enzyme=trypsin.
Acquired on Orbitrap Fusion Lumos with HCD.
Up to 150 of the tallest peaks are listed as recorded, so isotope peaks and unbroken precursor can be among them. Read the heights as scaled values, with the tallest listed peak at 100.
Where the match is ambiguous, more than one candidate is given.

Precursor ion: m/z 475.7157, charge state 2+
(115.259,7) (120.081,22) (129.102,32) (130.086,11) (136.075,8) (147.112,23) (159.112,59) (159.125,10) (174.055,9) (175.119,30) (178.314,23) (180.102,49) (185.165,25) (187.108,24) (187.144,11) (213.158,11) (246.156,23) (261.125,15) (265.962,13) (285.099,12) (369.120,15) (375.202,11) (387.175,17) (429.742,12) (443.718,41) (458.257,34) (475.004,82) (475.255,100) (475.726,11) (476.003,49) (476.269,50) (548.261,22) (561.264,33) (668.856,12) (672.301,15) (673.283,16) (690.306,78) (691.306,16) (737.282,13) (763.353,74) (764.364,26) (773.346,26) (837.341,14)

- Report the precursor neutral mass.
  A neutral mass of 949.417 Da follows from (m/z − 1.00728) × 2.

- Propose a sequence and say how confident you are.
  LM[Oxidation]EGEEAR [0.99]

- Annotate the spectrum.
  y1 (175.119); y2 (246.156); y3 (375.202); y5 (561.264); y6 (690.306); y7 (837.341); b2 (261.125); y6-H2O (672.301); y6-NH3 (673.283); y7-CH4SO (773.346); p-CH4SO^2 (443.718); y6+i (691.306)

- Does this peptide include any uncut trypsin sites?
  Missed cleavages: none.

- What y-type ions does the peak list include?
  y1, y2, y3, y5, y6 and y7.

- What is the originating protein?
  non-specific serine/threonine protein kinase (AN1_LOCUS14810, A0A654FCV0), residues 284 to 291; number of other genes with the same peptide: 4.